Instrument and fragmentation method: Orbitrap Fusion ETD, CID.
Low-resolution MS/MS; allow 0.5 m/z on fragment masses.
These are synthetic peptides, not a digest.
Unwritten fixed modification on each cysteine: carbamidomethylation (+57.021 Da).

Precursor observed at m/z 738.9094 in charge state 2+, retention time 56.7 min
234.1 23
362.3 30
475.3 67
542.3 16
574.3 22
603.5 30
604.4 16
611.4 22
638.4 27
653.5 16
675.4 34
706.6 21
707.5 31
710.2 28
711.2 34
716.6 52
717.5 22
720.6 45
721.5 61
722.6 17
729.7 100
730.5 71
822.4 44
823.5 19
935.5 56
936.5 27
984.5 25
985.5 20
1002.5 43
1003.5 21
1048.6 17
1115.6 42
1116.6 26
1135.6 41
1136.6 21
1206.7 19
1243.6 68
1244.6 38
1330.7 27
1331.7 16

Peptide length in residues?
14 amino acid residues.

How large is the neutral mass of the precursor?
1475.804 Da, found by subtracting 1.00728 from the m/z and multiplying the difference by 2.

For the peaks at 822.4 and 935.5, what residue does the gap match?
The separation is 113.1, consistent with leucine or isoleucine (L/I) at residue mass 113.1.

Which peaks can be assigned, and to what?
234.1 = y2, 362.3 = y3, 475.3 = y4, 542.3 = b6, 574.3 = y5, 638.4 = b7-17, 653.5 = y12(2+), 675.4 = y6, 710.2 = y13(2+), 729.7 = precursor-18(2+), 822.4 = y7, 823.5 = y7+i, 935.5 = y8, 936.5 = y8+i, 984.5 = b10-18, 1002.5 = b10, 1003.5 = b10+i, 1048.6 = y9, 1115.6 = b11, 1116.6 = b11+i, 1135.6 = y10, 1136.6 = y10+i, 1206.7 = y11, 1243.6 = b12, 1244.6 = b12+i, 1330.7 = b13, 1331.7 = b13+i

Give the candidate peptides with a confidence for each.
1) GNVASLIM[Oxidation]TVLQSK, 99%